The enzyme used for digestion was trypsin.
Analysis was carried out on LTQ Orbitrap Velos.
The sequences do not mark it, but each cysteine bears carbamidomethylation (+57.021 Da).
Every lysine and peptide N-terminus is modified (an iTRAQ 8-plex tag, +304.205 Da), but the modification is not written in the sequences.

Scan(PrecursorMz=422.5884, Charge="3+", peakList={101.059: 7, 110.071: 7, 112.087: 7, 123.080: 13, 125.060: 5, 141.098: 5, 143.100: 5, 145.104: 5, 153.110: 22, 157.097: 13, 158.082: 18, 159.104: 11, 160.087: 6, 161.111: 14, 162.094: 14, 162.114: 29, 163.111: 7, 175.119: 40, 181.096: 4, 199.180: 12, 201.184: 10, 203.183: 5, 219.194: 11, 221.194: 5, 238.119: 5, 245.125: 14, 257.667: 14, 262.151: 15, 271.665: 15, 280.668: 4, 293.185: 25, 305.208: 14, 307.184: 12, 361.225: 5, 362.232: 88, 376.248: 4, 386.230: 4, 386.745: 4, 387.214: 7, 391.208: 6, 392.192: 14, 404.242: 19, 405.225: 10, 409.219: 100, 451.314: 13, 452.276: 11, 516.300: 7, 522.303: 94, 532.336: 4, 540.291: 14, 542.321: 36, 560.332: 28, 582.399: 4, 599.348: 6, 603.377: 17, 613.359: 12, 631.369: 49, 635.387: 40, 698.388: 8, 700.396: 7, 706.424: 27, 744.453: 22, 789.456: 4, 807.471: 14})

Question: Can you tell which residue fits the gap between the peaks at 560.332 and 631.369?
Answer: The observed gap, 71.037, agrees with the residue mass of alanine (A), 71.037.

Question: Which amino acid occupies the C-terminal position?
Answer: Residue: arginine (R).

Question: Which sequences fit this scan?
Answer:
- GPTALIFSR (confident, 99%)

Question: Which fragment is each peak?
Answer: 409.22 y3, 522.30 y4, 362.23 b1, 631.37 b4, 635.39 y5, 175.12 y1, 542.32 b3-H2O, 560.33 b3, 706.42 y6, 744.45 b5, 404.24 y7^2, 603.38 a4, 262.15 y2, 245.13 y2-NH3, 392.19 y3-NH3, 807.47 y7, 613.36 b4-H2O, 112.09 R-NH3 immonium, 391.21 y3-H2O, 789.46 y7-H2O, 532.34 a3

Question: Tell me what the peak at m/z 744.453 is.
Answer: The peak at m/z 744.453 is b5: the first 5 residues (GPTAL), charge 1+.

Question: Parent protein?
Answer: Transketolase (PTTT1_LOCUS46362, A0A8J9SVE5), residues 533 to 541 (not unique: other genes encoding it, 1).

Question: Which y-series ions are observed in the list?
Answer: y1, y2, y3, y4, y5, y6 and y7.

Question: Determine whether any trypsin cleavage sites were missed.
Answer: Missed cleavages: none.